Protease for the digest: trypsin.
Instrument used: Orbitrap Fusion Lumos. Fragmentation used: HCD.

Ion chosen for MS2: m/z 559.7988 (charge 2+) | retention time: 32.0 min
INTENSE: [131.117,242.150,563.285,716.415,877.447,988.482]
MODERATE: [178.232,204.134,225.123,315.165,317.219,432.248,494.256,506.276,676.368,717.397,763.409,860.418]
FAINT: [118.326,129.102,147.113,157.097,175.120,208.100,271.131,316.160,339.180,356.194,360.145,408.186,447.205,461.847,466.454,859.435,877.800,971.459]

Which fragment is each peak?
y1 +K at 147.113 | y2 +G at 204.134 | y3 +I at 317.219 | y4 +D at 432.248 | y5 +M at 563.285 | y6 +L at 676.368 | y7 +S at 763.409 | y8 +N at 877.447 | b2 +LQ at 242.150 | b3 +N at 356.194 | y1-H2O at 129.102 | y8-H2O at 859.435 | y8-NH3 at 860.418 | y9-NH3 at 988.482 | y9-H2O 2+ at 494.256 | b2-NH3 at 225.123 | int(NSL) at 315.165

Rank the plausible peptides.
LQNSLMDIGK, probability 0.99